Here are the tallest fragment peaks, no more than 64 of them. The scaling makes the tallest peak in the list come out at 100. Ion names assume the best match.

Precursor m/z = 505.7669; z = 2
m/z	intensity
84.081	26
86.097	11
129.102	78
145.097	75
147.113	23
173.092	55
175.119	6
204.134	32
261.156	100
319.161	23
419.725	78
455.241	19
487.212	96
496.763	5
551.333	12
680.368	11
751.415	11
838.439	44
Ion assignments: {"419.725": "y7++", "145.097": "a2+", "173.092": "b2+", "838.439": "y7+", "84.081": "immonium K-NH3", "455.241": "y8++", "551.333": "y4+", "680.368": "y5+", "751.415": "y6+", "175.119": "y1+", "496.763": "parent-H2O++"}
Suggested sequence: TASAEKFTR (99%)
Mods: none
Calculated mass: 1009.5193 Da
Share of listed intensity explained: 48%
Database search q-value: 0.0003
Neutral mass: 1009.519 Da

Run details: The origin of the sample is Pseudomonas putida KT2440. Conditions of this sample: strain: PaW85 (KT2440 isogenic); material: whole cells; genotype: rluA deletion; medium: M9 glucose + casamino acids; time: mid-log phase. Digestion enzyme: trypsin. Measurements were performed with LTQ Orbitrap XL as the instrument.